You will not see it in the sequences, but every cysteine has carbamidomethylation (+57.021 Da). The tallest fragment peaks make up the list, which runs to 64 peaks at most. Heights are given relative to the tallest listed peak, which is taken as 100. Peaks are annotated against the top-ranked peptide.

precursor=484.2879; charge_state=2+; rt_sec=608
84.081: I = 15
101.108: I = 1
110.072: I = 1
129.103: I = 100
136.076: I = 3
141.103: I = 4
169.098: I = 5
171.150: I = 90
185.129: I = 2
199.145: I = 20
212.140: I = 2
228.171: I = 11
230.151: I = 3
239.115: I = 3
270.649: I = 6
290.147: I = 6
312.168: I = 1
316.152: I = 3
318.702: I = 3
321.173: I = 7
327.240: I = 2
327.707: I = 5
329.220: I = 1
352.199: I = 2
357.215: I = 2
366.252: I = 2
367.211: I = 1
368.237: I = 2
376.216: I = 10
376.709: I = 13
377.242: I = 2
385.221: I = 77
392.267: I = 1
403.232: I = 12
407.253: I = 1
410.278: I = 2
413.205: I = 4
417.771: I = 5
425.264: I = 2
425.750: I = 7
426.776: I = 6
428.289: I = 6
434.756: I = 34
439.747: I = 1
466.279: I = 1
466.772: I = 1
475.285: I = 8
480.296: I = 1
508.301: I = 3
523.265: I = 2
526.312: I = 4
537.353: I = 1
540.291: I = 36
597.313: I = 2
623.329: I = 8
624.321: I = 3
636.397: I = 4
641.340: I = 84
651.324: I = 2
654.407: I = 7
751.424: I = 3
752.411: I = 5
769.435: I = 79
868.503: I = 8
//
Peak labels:
ion	m/z
y2 +RD	290.147
y3 +L	403.232
y4 +H	540.291
y4(2+)	270.649
y5 +T	641.340
y5(2+)	321.173
y6 +K	769.435
y6(2+)	385.221
y7 +V	868.503
y7(2+)	434.756
b2 +VV	199.145
b3 +K	327.240
b4 +T	428.289
b7(2+) +HLR	417.771
y4-17	523.265
y5-18	623.329
y5-18(2+)	312.168
y6-18	751.424
y6-17	752.411
y6-18(2+)	376.216
y6-17(2+)	376.709
y7-18(2+)	425.750
b4-18	410.278
a2	171.150
precursor-18(2+)	475.285
internal KT-18	212.140
internal VK	228.171
internal KT	230.151
internal TH	239.115
internal VKT	329.220
internal THL	352.199
internal KTH	367.211
internal HLR	407.253
internal VKTH	466.279
internal KTHL	480.296
internal THLR	508.301
immonium K-17	84.081
immonium K	101.108
immonium H	110.072
Match: VVKTHLRD
Reliability: 99%
PTMs: none
Chemical formula: C42H74N14O12
Intensity explained: 77%
Cleavages seen: 7 of 7
Species: Homo sapiens
Measured neutral mass: 966.561 Da
Cleavage: one end was not made by the enzyme
Order taken from the database: none

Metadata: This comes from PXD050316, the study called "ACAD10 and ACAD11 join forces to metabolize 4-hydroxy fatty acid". Species of origin: Homo sapiens. Conditions of this sample: material: cell lysate affinity pull-down; extract: anti-HA pull-down. Proteolysis was carried out with Glu-C. Instrument and fragmentation method: Orbitrap Fusion Lumos, HCD.